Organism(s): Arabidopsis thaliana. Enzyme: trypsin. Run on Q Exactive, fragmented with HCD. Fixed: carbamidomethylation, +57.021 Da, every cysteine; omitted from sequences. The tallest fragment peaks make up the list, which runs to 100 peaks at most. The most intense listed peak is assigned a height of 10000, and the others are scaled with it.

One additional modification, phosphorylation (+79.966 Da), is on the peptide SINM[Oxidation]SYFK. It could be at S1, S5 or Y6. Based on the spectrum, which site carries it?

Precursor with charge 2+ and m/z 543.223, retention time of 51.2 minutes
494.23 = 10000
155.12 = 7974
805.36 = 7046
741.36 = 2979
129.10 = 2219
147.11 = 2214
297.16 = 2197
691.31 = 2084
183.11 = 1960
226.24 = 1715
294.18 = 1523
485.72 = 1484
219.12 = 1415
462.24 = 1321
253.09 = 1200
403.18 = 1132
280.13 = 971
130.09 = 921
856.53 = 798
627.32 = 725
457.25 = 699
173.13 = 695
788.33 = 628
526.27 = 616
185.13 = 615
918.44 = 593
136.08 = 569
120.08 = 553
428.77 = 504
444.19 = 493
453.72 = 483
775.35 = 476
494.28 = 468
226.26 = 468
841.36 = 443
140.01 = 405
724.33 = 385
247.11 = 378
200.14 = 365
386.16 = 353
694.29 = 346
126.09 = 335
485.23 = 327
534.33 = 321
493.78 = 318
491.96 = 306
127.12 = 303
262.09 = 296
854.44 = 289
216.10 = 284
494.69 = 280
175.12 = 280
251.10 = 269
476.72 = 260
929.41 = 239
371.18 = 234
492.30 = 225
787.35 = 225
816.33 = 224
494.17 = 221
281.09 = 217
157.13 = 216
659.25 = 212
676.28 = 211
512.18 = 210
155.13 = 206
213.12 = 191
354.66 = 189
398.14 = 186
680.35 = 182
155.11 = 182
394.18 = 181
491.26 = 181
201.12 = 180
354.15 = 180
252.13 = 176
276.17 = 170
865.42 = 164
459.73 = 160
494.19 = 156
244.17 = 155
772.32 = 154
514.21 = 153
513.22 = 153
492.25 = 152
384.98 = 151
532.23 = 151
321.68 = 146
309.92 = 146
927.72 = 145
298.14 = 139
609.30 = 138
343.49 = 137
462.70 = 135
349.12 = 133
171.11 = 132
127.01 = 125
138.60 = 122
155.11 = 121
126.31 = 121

The site that agrees with y6^2+ at 403.18, y5 at 691.31 and y6 at 805.36 is S1 and not S5. Modification at S1 explains y6^2+ at 403.18, y5 at 691.31 and y6 at 805.36; modification at Y6 does not. The modification sits at S1, so the peptide is S[Phospho]INM[Oxidation]SYFK.

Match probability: 99%
Peak labels: 120.08 -> imm(F) | 129.10 -> y1-18 | 130.09 -> y1-17 | 136.08 -> imm(Y) | 140.01 -> a1 | 147.11 -> y1 | 183.11 -> b2-98 | 251.10 -> int. SY | 253.09 -> a2 | 262.09 -> int. NM[Oxidation] | 276.17 -> y2-18 | 281.09 -> b2 | 294.18 -> y2 | 297.16 -> b3-98 | 349.12 -> int. NM[Oxidation]S | 371.18 -> y6-64^2+ | 394.18 -> y6-18^2+ | 398.14 -> int. M[Oxidation]SY | 403.18 -> y6^2+ | 444.19 -> b4-98 | 457.25 -> y3 | 459.73 -> y7^2+ | 494.23 -> precursor-98^2+ | 512.18 -> int. NM[Oxidation]SY | 526.27 -> y4-18 | 627.32 -> y5-64 | 691.31 -> y5 | 694.29 -> b6-98 | 741.36 -> y6-64 | 787.35 -> y6-18 | 788.33 -> y6-17 | 805.36 -> y6 | 841.36 -> b7-98 | 854.44 -> y7-64 | 918.44 -> y7